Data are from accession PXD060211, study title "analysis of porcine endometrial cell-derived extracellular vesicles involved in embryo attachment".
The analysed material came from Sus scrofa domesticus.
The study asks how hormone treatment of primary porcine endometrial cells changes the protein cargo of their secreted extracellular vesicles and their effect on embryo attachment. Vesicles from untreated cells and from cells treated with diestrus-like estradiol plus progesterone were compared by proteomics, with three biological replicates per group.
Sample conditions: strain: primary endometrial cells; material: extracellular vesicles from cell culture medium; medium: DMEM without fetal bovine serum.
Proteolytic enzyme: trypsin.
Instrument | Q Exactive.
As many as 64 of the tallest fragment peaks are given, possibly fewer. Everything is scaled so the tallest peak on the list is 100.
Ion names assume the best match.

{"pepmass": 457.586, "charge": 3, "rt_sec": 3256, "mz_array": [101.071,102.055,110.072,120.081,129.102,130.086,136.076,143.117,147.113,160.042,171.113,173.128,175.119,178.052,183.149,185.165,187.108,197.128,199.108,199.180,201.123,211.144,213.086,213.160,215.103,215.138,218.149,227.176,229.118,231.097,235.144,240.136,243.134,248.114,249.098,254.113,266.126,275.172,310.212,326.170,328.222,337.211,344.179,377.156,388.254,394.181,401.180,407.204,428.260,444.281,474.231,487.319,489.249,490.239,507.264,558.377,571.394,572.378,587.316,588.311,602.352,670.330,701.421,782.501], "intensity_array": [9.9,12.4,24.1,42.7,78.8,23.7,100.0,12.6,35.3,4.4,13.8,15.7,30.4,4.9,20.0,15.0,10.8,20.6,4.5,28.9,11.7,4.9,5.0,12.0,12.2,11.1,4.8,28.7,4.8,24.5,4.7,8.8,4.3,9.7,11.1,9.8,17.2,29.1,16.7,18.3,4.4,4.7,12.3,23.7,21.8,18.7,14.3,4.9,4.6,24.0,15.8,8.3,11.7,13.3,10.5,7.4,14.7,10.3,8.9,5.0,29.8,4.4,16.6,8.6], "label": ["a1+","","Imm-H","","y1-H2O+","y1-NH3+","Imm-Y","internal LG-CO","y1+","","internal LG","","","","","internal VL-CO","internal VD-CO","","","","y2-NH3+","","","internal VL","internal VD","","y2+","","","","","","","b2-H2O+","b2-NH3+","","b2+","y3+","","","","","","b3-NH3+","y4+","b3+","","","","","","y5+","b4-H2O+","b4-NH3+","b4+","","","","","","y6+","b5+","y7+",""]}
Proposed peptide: QHQLYVDVLGAK (99%)
PTMs: none
Elemental formula: C62H99N17O18
Theoretical neutral mass: 1369.7354 Da
Matched intensity: 56%
Cleavages seen: 10 of 11
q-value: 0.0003
Organism: Sus scrofa